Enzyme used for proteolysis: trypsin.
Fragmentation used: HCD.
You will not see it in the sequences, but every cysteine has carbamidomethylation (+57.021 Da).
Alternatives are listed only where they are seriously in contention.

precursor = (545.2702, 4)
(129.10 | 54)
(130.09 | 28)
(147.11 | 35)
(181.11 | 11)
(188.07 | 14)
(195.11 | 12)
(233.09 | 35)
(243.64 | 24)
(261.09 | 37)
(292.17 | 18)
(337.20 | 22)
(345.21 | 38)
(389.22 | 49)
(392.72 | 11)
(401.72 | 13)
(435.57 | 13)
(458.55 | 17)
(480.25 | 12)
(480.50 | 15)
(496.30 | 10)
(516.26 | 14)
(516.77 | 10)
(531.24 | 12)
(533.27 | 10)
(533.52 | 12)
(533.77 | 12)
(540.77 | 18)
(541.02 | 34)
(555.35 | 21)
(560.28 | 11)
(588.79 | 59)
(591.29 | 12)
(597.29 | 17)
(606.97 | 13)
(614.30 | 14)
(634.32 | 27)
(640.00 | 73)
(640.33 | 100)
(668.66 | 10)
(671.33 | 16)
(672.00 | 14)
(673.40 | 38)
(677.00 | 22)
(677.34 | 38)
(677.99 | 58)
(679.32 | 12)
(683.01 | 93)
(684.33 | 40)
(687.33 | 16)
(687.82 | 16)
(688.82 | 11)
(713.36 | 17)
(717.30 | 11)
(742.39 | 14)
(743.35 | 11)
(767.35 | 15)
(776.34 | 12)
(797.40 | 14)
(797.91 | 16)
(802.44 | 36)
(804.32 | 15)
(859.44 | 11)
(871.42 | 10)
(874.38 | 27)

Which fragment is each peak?
640.33  y17³⁺ isotope
683.01  y18³⁺
640.00  y17³⁺
588.79  y11²⁺
677.99  b18³⁺
129.10  y1-H2O
684.33  b5-H2O
673.40  y6
261.09  b2
802.44  y7
233.09  a2
147.11  y1
541.02  precursor-NH3⁴⁺
130.09  y1-NH3
874.38  b7
337.20  y6²⁺
540.77  precursor-H2O⁴⁺
480.50  y17⁴⁺ isotope
516.26  b4
401.72  y7²⁺
435.57  y12³⁺
606.97  y16³⁺
480.25  y17⁴⁺
560.28  y10²⁺
688.82  b12²⁺
392.72  y7-H2O²⁺
516.77  y9²⁺

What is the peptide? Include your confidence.
MEVRWGDKGSTEEGARLEK, near certain, 99%